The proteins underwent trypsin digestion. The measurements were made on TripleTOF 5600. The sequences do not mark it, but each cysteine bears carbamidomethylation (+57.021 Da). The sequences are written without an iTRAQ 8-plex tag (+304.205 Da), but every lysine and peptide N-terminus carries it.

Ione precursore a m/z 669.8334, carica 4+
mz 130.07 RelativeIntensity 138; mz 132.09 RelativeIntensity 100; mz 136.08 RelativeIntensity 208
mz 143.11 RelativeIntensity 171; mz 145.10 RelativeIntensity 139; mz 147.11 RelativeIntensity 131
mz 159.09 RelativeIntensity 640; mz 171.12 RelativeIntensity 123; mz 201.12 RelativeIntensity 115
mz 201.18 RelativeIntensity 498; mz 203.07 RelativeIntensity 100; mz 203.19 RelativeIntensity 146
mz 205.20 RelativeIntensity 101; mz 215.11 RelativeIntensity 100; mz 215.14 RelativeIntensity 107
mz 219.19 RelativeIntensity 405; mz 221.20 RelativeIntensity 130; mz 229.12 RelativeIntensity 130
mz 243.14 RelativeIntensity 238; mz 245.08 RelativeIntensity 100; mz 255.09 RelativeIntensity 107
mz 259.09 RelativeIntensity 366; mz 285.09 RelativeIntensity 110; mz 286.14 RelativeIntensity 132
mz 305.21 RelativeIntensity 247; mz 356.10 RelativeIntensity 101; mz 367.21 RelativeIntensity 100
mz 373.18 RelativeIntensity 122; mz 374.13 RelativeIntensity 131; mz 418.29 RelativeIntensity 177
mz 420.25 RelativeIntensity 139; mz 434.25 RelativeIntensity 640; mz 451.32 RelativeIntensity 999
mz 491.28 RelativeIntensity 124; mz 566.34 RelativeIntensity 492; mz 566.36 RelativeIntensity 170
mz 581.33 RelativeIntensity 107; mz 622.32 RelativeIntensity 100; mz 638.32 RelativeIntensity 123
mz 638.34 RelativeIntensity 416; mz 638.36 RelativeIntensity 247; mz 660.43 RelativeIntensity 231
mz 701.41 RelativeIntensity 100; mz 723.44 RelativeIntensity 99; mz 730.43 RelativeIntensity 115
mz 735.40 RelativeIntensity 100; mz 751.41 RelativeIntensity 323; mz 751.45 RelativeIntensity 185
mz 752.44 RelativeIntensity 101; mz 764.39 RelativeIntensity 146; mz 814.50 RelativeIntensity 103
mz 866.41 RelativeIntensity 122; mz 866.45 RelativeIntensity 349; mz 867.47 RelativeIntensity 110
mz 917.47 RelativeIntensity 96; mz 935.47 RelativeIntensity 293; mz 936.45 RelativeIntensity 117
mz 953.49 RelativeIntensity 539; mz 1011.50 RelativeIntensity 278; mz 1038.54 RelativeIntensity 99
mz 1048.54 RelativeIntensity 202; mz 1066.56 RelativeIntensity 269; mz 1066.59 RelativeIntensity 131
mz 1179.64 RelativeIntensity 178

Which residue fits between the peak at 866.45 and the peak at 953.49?
Gap 87.04: serine (S), residue mass 87.03.

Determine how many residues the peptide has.
18 residues long.

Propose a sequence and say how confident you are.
{"EFGIDSLIEEDLGSDWDK": 0.99}

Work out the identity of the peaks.
y1: 451.32
immonium W: 159.09
b1: 434.25
b6: 953.49
y2: 566.34
b3: 638.34
b5: 866.45
b4: 751.41
b6-18: 935.47
y6: 1011.50
b7: 1066.56
y16(2+): 1048.54
b8: 1179.64
y5-18: 936.45
internal SL: 201.12
b2: 581.33
y3: 752.44
y3-17: 735.40

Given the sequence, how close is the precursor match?
Calculation gives m/z 669.8430, hence an error of -14.3 ppm.

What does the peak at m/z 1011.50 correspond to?
m/z 1011.50: y6, the last 6 residues (GSDWDK), charge 1+.

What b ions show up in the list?
b1, b2, b3, b4, b5, b6, b7 and b8.